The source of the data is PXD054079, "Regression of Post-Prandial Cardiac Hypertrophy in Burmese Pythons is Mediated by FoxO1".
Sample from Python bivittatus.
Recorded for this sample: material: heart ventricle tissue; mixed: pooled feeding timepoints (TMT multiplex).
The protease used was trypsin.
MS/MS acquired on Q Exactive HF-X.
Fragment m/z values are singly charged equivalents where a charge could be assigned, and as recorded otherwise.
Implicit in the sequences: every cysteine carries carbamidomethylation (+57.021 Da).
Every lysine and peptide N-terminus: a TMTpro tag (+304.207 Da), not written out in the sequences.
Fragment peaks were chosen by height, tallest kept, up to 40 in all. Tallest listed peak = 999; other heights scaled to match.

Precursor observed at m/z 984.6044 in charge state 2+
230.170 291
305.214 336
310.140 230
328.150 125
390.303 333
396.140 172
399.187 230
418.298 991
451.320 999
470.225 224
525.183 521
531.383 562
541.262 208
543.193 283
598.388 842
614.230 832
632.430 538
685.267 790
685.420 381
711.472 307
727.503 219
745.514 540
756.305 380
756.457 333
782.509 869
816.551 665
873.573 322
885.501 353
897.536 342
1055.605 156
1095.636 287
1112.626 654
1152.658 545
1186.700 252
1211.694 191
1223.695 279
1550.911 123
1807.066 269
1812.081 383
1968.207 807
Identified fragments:
| m/z | ion |
|---|---|
| 451.320 | y1 +K |
| 598.388 | y2 +F |
| 711.472 | y3 +I |
| 782.509 | y4 +A |
| 897.536 | y5 +N(+0.98) |
| 1095.636 | y7 +PT |
| 1152.658 | y8 +G |
| 1223.695 | y9 +A |
| 1550.911 | y12 +ITL |
| 418.298 | b1 +I |
| 531.383 | b2 +I |
| 632.430 | b3 +T |
| 745.514 | b4 +L |
| 816.551 | b5 +A |
| 873.573 | b6 +G |
| 1186.700 | b9 +PTN(+0.98) |
| 727.503 | b4-H2O |
| 390.303 | a1 |
| 1968.207 | p |
| 305.214 | cleaved tag |
Hits:
1) IITLAGPTN(+0.98)AIFK (0.99)
PTMs: deamidation on N9 | Chemical formula: C80[13C]14H156N16[15N]4O24 | Error: -0.5 ppm | Matched intensity: 59% | Cleavages seen: 11 of 12 | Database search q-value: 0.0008 | Protein: Poly(RC)-binding protein 2 isoform X18 (PCBP2, A0A9F2QW46) | Residues: 58-70